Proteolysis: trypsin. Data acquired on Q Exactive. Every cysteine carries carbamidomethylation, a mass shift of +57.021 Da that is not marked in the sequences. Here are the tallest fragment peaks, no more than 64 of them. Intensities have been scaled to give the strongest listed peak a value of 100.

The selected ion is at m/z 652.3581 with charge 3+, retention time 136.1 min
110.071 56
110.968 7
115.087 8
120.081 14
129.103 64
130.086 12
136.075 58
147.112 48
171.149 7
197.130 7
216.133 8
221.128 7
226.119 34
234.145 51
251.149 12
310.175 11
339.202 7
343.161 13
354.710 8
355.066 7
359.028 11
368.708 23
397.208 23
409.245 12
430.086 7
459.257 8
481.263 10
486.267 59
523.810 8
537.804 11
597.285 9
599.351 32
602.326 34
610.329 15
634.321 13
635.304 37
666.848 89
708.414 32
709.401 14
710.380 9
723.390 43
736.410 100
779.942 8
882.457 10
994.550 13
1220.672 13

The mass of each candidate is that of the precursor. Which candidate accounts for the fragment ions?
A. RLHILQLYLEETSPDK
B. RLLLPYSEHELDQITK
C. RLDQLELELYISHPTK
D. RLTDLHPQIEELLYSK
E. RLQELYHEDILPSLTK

D
How many b and y ions match? 1 for A, 1 for B, 1 for C, 15 for D and 1 for E.

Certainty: 99%
Annotation:
| m/z | ion |
|---|---|
| 110.071 | Imm-H |
| 129.103 | y1-18 |
| 130.086 | y1-17 |
| 136.075 | Imm-Y |
| 147.112 | y1 |
| 216.133 | y2-18 |
| 226.119 | internal PQ |
| 234.145 | y2 |
| 251.149 | internal LH |
| 339.202 | internal PQI |
| 368.708 | b6^2 |
| 397.208 | y3 |
| 481.263 | b8^2 |
| 486.267 | b4 |
| 537.804 | b9^2 |
| 597.285 | internal PQIEE |
| 599.351 | b5 |
| 602.326 | b10^2 |
| 610.329 | y10^2 |
| 666.848 | b11^2 |
| 708.414 | a6 |
| 723.390 | b12^2 |
| 736.410 | b6 |
| 779.942 | b13^2 |
| 994.550 | y8 |